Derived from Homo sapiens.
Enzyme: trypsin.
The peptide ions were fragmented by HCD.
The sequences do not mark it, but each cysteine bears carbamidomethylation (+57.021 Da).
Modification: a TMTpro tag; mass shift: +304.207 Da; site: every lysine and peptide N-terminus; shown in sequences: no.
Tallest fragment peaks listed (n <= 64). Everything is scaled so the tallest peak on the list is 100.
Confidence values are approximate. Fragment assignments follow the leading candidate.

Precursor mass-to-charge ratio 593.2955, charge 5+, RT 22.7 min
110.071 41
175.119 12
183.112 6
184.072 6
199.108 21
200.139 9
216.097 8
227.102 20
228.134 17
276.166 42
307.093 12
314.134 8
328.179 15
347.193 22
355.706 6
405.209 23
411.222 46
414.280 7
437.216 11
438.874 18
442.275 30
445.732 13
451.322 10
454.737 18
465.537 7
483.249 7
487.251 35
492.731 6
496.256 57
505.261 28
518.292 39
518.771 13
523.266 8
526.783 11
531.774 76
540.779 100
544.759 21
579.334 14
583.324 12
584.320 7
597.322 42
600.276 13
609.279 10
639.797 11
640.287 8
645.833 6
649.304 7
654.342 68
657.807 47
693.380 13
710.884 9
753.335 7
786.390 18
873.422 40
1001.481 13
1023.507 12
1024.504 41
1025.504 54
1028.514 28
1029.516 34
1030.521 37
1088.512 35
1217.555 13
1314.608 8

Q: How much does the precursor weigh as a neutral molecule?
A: 2961.441 Da, calculated as (m/z − 1.00728) × 5.

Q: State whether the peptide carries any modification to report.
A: No modification to report.

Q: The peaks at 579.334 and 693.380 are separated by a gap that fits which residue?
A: Spacing 114.046 -> asparagine (N), residue mass 114.043.

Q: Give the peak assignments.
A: 540.779 [b7++], 531.774 [b7-H2O++], 654.342 [b9++], 496.256 [b6-H2O++], 657.807 [y11++], 411.222 [b4++], 597.322 [b8++], 276.166 [y2], 110.071 [imm. H], 873.422 [y7], 518.292 [y4], 1088.512 [y9], 442.275 [b1], 505.261 [b6++], 405.209 [y3], 347.193 [b3++], 199.108 [PE-CO internal], 544.759 [y9++], 227.102 [PE internal], 438.874 [y11+++], 454.737 [b5++], 786.390 [y6], 228.134 [IN internal], 328.179 [y5++], 579.334 [b2], 693.380 [b3], 1001.481 [y8], 445.732 [b5-H2O++], 1217.555 [y10], 600.276 [y10-H2O++], 175.119 [y1], 437.216 [y7++], 609.279 [y10++], 200.139 [IN-CO internal], 710.884 [b10++], 216.097 [QS internal], 1314.608 [y11], 314.134 [PES internal], 414.280 [a1], 649.304 [y11-NH3++], 492.731 [y8-NH3++], 645.833 [b9-NH3++]

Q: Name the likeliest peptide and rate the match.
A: HHNQSTAINLNNPESQSMHLETR (prob. 99%)